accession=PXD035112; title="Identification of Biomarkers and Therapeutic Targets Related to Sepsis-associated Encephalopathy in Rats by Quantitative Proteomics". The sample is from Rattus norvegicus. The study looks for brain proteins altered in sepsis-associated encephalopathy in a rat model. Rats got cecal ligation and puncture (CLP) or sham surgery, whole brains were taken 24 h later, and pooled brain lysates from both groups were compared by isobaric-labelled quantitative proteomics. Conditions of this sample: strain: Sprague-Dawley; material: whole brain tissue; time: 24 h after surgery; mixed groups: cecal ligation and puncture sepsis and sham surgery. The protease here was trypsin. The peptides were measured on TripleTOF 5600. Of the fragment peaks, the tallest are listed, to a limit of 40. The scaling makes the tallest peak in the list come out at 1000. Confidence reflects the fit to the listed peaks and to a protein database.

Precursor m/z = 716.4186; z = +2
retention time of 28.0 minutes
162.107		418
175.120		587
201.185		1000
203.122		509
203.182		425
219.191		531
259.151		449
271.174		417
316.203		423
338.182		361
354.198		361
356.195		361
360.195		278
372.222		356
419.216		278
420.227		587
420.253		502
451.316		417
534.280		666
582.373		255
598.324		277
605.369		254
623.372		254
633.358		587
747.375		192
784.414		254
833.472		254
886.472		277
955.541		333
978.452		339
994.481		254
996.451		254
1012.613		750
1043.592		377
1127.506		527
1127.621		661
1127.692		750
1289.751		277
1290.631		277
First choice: [iTRAQ8plex]-DGGVLSPILTR
Conf.: 99%
Modified residues: an iTRAQ 8-plex tag on the N-terminus | Formula: C56[13C]7H110N17[15N]O19 | Share of listed intensity explained: 22% | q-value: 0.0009 | Protein's organism: Rattus norvegicus
Fragment assignments: 175.120 -> y1; 372.222 -> y3-NH3; 534.280 -> b3; 633.358 -> b4; 833.472 -> b6; 1012.613 -> y10; 1043.592 -> b8